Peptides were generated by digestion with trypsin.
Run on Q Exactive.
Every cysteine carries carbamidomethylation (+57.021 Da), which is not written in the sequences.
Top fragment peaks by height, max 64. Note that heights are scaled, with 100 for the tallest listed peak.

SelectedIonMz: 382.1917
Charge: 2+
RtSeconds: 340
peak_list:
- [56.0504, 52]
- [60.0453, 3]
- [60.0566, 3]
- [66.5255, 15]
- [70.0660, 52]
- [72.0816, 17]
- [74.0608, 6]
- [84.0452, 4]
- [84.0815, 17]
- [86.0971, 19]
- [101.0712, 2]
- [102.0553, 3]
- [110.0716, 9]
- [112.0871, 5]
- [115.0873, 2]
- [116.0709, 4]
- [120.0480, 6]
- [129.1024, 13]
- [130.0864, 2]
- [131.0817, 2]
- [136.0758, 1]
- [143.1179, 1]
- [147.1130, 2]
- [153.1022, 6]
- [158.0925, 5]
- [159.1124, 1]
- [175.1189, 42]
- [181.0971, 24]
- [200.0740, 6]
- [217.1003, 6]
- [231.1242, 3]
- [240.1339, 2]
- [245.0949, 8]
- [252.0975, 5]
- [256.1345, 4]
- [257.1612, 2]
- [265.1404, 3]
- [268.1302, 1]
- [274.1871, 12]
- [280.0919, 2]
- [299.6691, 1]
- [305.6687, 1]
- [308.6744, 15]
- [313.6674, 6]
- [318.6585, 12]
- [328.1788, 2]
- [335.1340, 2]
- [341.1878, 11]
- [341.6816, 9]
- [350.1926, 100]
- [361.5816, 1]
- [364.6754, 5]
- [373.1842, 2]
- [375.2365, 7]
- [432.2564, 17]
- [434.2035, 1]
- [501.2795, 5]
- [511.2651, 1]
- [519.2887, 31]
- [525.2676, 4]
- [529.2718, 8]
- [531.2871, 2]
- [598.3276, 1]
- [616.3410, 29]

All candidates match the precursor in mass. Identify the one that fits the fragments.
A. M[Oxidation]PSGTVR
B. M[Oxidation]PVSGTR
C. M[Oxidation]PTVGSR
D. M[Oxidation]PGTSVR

M[Oxidation]PSGTVR, choice A. Matching b and y ions: 8 for A, 5 for B, 5 for C and 6 for D.

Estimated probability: 99%
Matched peaks:
  175.1189 y1
  274.1871 y2
  375.2365 y3
  432.2564 y4
  519.2887 y5
  616.3410 y6
  308.6744 y6^2
  245.0949 b2
  158.0925 y1-NH3
  257.1612 y2-NH3
  501.2795 y5-H2O
  598.3276 y6-H2O
  299.6691 y6-H2O^2
  181.0971 b2-CH4SO
  268.1302 b3-CH4SO
  525.2676 b6-CH4SO
  120.0480 a1
  217.1003 a2
  350.1926 parent-CH4SO^2
  373.1842 parent-H2O^2
  60.0453 imm(S)
  70.0660 imm(P)
  72.0816 imm(V)
  74.0608 imm(T)
  112.0871 imm(R-NH3)